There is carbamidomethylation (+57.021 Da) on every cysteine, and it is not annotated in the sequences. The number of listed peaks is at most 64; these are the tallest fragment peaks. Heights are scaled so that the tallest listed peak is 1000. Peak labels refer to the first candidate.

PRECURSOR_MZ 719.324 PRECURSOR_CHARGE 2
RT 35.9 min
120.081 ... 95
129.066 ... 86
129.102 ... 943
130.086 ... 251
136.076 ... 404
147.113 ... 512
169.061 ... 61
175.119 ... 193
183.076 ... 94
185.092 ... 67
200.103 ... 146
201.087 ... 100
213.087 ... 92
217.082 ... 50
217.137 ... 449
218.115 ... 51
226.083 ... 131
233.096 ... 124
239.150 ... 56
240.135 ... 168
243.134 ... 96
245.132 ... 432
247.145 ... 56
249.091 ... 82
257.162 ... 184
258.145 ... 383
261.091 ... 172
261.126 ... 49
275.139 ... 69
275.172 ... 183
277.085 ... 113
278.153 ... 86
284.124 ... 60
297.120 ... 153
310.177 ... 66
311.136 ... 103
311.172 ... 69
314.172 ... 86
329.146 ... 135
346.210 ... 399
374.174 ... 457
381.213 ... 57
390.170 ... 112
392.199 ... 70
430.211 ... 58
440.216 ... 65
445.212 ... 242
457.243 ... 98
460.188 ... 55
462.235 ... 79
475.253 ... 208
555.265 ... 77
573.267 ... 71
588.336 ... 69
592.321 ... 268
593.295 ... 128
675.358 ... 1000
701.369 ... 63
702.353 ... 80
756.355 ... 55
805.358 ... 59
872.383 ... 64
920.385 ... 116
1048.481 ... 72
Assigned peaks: 129.102 = y1-H2O | 130.086 = y1-NH3 | 136.076 = imm Y | 147.113 = y1 | 213.087 = b2-CH4SO | 249.091 = a2 | 261.126 = y2-NH3 | 277.085 = b2 | 278.153 = y2 | 390.170 = b3 | 392.199 = y3 | 555.265 = y4 | 805.358 = y6 | 920.385 = y7 | 1048.481 = y8
Hits:
1. M[Oxidation]EIKDSYYNMK [confident]
Modifications: oxidation on M1; Bond coverage: 8 of 10; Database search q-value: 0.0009; Source protein: Peptidase T (pepT, Q73P74); Organism: Treponema denticola; Residues whose order the peaks leave open: M1-E2, S6-Y7

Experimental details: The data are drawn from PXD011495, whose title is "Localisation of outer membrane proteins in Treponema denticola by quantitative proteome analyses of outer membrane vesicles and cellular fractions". Material from Treponema denticola ATCC 35405 was analysed. Sample conditions: strain: ATCC 35405. Digestion protease: trypsin. MS instrument: Q Exactive | fragmentation: HCD.